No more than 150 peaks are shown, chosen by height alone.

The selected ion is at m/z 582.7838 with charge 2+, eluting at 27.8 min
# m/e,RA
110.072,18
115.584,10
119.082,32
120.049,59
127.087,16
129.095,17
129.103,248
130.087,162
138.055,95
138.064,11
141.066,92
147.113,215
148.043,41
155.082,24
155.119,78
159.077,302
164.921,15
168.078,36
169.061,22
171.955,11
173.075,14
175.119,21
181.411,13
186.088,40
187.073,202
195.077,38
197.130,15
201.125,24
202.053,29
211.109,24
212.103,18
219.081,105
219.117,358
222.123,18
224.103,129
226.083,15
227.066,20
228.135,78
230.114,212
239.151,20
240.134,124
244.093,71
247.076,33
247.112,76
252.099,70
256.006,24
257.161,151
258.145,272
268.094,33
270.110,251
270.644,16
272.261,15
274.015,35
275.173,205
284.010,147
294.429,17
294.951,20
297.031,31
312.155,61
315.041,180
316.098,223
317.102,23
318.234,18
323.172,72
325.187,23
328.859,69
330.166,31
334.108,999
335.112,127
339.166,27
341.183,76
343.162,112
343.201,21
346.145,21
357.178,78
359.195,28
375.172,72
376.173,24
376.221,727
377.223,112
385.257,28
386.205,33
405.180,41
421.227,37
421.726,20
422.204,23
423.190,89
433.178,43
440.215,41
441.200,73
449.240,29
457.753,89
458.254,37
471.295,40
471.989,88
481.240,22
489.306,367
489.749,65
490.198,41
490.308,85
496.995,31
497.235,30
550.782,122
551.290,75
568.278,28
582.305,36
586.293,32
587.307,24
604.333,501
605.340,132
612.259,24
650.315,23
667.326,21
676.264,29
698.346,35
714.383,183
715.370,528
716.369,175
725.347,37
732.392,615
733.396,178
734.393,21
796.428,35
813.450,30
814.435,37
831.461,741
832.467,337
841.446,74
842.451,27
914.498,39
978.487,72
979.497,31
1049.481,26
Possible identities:
* DAM(+15.99)VQDITQK: 99%
Modifications: oxidation on M3
Formula: C47H81N13O19S
Calculated mass: 1163.5492 Da
Mass error: +3.3 ppm
Explained intensity: 77%
From protein: Alpha-1,3-mannosyl-glycoprotein 4-beta-N-acetylglucosaminyltransferase C (MGAT4C, Q9UBM8)
Order taken from the database: D1-A2
Marked peaks:
ion	m/z
y1-H2O	129.103
y1-NH3	130.087
y1	147.113
a2	159.077
b2-H2O	169.061
b2	187.073
int. TQ-H2O	212.103
int. AM(+15.99)	219.081
int. M(+15.99)V-CO	219.117
int. VQ	228.135
int. TQ	230.114
int. QD	244.093
int. M(+15.99)V	247.112
y2-H2O	257.161
y2-NH3	258.145
b3-CH4SO	270.110
y2	275.173
int. DIT-H2O	312.155
b3-H2O	316.098
b3-H2O M+1	317.102
int. ITQ-H2O	325.187
int. DIT	330.166
b3	334.108
b3 M+1	335.112
int. VQD	343.162
int. ITQ	343.201
int. QDI	357.178
y3-NH3	359.195
int. M(+15.99)VQ	375.172
int. M(+15.99)VQ M+1	376.173
y3	376.221
y3 M+1	377.223
a4	405.180
b4	433.178
y8-CH4SO++	457.753
y8-CH4SO++ M+1	458.254
y4-H2O	471.295
y8-NH3++	481.240
y4	489.306
y8++	489.749
int. M(+15.99)VQD	490.198
y4 M+1	490.308
b5-CH4SO	497.235
precursor-CH4SO++	550.782
y5-NH3	587.307
y5	604.333
y5 M+1	605.340
b6	676.264
y6-H2O	714.383
y6-NH3	715.370
y6-NH3 M+1	716.369
b7-CH4SO	725.347
y6	732.392
y6 M+1	733.396
y6 M+2	734.393
y7-H2O	813.450
y7-NH3	814.435
y7	831.461
y7 M+1	832.467
y8-CH4SO	914.498

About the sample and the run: Sample source (organism): Homo sapiens. Digestion: trypsin. Peptides were fragmented with HCD.